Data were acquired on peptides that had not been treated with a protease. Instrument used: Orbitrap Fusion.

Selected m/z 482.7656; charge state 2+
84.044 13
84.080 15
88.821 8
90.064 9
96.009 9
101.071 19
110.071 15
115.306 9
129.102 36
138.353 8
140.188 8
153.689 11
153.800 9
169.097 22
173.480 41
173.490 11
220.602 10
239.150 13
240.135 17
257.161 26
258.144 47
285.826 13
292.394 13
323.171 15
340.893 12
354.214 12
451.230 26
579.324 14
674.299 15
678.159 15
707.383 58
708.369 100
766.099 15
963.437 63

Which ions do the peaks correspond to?
258.144 y3, 708.369 y7, 257.161 b2, 354.214 b3, 579.324 b5, 707.383 b6, 239.150 b2-H2O, 240.135 b2-NH3, 323.171 internal QPP, 451.230 internal QPPQ, 84.044 imm Q-NH3, 84.080 imm K-NH3, 101.071 imm Q

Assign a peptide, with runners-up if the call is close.
KQPPQQPAA
Estimated confidence: very high, 99%
Lower-ranked matches: n/a

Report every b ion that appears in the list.
b2, b3, b5 and b6.

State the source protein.
Coiled-coil domain-containing protein 86 (CCDC86, Q9H6F5), residues 350 to 358.

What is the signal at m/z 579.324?
The peak at m/z 579.324 is assigned to b5, which represents the first 5 residues (KQPPQ), charge 1+.